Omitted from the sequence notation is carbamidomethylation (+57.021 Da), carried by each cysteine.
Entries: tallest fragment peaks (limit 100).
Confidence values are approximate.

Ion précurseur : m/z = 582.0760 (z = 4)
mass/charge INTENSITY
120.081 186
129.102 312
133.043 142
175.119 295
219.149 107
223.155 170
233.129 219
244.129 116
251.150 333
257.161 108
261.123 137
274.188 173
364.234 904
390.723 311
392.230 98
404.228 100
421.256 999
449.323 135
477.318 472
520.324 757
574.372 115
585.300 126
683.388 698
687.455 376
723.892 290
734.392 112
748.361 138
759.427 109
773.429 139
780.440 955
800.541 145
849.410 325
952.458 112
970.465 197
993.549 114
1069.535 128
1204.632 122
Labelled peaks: 120.081 is imm F, 133.043 is imm C(cam), 175.119 is y1, 223.155 is int. LH-28, 233.129 is int. PY-28, 244.129 is int. DK, 251.150 is int. LH, 257.161 is y2-17, 261.123 is int. PY, 274.188 is y2, 364.234 is b3, 390.723 is y6^2, 404.228 is y3-17, 421.256 is y3, 449.323 is a4, 477.318 is b4, 520.324 is y4, 574.372 is b5, 683.388 is y5, 687.455 is b6, 723.892 is b12^2, 773.429 is b13^2, 780.440 is y6, 800.541 is b7, 993.549 is y8, 1204.632 is b10
Plausible peptides:
  ILHLPLLCEDKNVPYVFVR (high, 99%)
Molecular formula: C109H173N27O27S | Mass error: +1.5 ppm | Bond coverage: 14 of 18

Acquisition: The sample is from Homo sapiens. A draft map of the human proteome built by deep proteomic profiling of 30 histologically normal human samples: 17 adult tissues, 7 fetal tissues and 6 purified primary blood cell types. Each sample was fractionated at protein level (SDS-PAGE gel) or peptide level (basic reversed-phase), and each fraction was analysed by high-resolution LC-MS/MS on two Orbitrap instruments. The sample: clinical group: histologically normal; time: adult; material: natural killer cells; extract: basic reversed-phase peptide fractionation; method: basic reversed-phase fractionation, LTQ Orbitrap Elite; fraction: 03. Dissociation method: HCD.